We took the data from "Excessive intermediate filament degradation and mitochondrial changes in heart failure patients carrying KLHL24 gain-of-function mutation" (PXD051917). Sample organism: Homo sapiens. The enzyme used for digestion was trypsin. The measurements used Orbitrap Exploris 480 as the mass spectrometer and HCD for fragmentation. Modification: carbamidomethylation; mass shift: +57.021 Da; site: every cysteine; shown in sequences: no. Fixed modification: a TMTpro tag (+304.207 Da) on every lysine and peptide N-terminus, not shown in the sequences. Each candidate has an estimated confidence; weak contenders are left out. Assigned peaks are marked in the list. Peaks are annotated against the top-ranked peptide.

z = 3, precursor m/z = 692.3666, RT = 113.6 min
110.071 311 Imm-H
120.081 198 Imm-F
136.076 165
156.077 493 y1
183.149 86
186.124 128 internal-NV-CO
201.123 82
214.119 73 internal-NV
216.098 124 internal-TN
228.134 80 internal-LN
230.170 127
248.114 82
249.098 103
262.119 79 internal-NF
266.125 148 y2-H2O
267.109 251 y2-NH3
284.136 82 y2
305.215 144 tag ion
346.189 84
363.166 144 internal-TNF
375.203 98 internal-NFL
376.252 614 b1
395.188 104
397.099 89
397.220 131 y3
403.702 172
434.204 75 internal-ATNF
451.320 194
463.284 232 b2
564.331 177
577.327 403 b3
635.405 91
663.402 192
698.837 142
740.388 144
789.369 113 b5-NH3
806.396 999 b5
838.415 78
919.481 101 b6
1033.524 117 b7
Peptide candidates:
1. ASNNDLNVATNFLLQH - confident
Calculated monoisotopic mass: 2074.0768 Da
Bond coverage: 9 of 15
Protein: Ubiquitin-associated domain-containing protein 2 (UBAC2, Q8NBM4)
Location: 329-344
Organism: Homo sapiens
Order taken from the database: N4-D5, V8-L13